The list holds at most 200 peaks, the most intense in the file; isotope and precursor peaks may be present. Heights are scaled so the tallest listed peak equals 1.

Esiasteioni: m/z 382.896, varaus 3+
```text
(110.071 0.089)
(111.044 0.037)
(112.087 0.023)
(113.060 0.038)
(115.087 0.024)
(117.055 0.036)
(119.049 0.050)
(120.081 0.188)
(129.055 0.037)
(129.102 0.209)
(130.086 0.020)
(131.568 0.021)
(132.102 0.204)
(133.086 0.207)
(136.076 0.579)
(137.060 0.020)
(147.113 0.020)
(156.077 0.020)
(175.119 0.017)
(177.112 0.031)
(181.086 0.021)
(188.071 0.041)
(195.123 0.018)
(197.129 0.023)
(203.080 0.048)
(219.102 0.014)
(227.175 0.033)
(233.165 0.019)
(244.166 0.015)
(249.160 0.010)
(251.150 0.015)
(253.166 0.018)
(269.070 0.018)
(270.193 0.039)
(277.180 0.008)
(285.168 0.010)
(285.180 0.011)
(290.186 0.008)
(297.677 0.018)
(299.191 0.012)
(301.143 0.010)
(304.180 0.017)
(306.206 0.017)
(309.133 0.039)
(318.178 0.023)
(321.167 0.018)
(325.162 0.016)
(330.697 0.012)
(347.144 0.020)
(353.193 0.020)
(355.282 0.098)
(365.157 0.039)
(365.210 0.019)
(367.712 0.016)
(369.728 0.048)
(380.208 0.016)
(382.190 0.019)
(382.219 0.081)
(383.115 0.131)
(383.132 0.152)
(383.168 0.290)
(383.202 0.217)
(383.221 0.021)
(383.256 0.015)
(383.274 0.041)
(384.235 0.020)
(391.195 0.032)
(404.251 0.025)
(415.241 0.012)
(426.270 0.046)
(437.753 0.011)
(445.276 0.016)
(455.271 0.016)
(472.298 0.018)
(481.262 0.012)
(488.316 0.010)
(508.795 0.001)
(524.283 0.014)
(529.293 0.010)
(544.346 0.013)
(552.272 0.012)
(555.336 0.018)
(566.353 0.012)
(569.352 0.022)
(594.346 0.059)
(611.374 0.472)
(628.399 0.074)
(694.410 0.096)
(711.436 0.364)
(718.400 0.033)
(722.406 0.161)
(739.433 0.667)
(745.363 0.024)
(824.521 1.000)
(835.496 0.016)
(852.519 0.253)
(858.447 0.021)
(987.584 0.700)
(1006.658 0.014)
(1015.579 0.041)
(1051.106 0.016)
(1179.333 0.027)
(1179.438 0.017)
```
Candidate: LRNARQLYL - 99%
Mods: none
Formula: C51H87N17O13
Monoisotopic mass: 1145.6669 Da
Share of listed intensity explained: 58%
Backbone bonds with an ion: 6 of 8
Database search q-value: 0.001
Source protein: Immediate early response gene 5-like protein (IER5L, Q5T953)
Neutral mass: 1145.666 Da
Fragment assignments:
132.102  y1
270.193  b2
455.271  b4
611.374  b5
739.433  b6
852.519  b7
1015.579  b8
253.166  b2-17
594.346  b5-17
297.677  b5-17^2
722.406  b6-17
835.496  b7-17
711.436  a6
824.521  a7
987.584  a8
112.087  imm. R-17
136.076  imm. Y

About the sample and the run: The sample was obtained from Homo sapiens. Experimental condition: material: lung tumor tissue; clinical group: non-small cell lung carcinoma; extract: MHC class I immunoprecipitation (W6/32), eluted peptides. Sample preparation did not include digestion with a protease. Mass spectrometer: orbitrap.